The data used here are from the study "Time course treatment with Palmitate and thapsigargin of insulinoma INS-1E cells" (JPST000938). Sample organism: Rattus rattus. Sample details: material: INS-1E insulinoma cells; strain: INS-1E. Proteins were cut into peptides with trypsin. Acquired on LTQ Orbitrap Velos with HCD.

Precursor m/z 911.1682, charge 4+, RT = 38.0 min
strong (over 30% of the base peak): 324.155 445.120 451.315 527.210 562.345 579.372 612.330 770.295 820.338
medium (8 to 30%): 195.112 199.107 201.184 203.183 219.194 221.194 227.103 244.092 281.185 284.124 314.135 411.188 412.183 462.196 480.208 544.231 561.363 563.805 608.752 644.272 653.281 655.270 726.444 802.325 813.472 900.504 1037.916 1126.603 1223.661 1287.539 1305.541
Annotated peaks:
ion	m/z
y1 +K(itraq8)	451.315
y2 +Q	579.372
y3 +F	726.444
y4 +S	813.472
y5 +S	900.504
y7 +PE	1126.603
y7^2+	563.805
y8 +P	1223.661
y8^2+	612.330
b7	820.338
b11^3+	412.183
b12 +A	1305.541
b12^2+	653.281
b19^2+	1037.916
y2-H2O	561.363
y2-NH3	562.345
b7-H2O	802.325
b11-H2O^2+	608.752
b12-H2O	1287.539
b12-H2O^2+	644.272
int. PP	195.112
int. PT	199.107
int. PE	227.103
int. QD	244.092
int. PGE	284.124
int. DPT	314.135
int. PPE	324.155
int. PDPT	411.188
int. PGEQD	527.210
int. PGEQDQ	655.270
Likeliest peptide: EFHHGPDPTDTAPGEQDQDVASSPPESSFQK(itraq8)
Assignment confidence: 90%
Could also be: none in contention
Monoisotopic mass: 3640.6497 Da; Precursor mass error: -1.6 ppm; Intensity explained: 77%; Cleavages seen: 11 of 30; Protein: Endoplasmic reticulum resident protein 44 (Erp44, A6KJF6); Precursor neutral mass: 3640.644 Da